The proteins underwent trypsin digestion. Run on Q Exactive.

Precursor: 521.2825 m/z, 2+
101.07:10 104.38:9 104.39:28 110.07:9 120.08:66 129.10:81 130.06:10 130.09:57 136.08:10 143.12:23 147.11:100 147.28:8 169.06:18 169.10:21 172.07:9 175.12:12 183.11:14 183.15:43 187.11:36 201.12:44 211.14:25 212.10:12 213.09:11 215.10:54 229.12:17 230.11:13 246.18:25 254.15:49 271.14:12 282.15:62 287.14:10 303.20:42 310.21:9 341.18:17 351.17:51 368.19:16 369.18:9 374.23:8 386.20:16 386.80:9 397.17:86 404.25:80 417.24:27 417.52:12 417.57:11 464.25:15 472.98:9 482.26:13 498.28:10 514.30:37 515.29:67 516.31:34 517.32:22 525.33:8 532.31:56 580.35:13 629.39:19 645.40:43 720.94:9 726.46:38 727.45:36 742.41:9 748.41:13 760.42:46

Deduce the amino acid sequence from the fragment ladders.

At charge 2+, a precursor m/z of 521.2825 gives a neutral mass of 1040.550 Da.

y ladder, read from the C-terminal end, beginning with water plus a proton (19.018):
y1 147.11: +128.09 = K
y2 246.18: +99.07 = V
y3 303.20: +57.02 = G
y4 404.25: +101.05 = T
y5 532.31: +128.06 = Q
y6 645.40: +113.09 = L/I
y7 760.42: +115.02 = D
Whole peptide (MH+) minus the last y ion: 281.14 = a gap, left open

b ions read from the N-terminal end; the starting point is a proton (1.007):
b? 169.06: +168.05 = a gap, left open
b? 282.15: +113.09 = L/I
b? 397.17: +115.02 = D

Reading, N- to C-terminus: [168.05]LDLQTGVK (unresolved stretches are given as masses). L is written for L/I.

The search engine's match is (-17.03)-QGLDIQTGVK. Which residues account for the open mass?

168.05 = (-17.03)-QG (calculated 168.053)
Calculated mass 1040.550 Da; observed 1040.550 Da.

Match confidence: 0.99
Peak assignments: 101.07 -> Imm-Q; 129.10 -> y1-H2O; 130.09 -> y1-NH3; 147.11 -> y1; 169.06 -> b2; 201.12 -> internal LD-CO; 212.10 -> internal QT-H2O; 229.12 -> internal LD; 230.11 -> internal QT; 246.18 -> y2; 254.15 -> a3; 282.15 -> b3; 287.14 -> internal QTG; 303.20 -> y3; 369.18 -> a4; 386.20 -> internal QTGV; 397.17 -> b4; 404.25 -> y4; 514.30 -> y5-H2O; 532.31 -> y5; 645.40 -> y6; 742.41 -> y7-H2O; 760.42 -> y7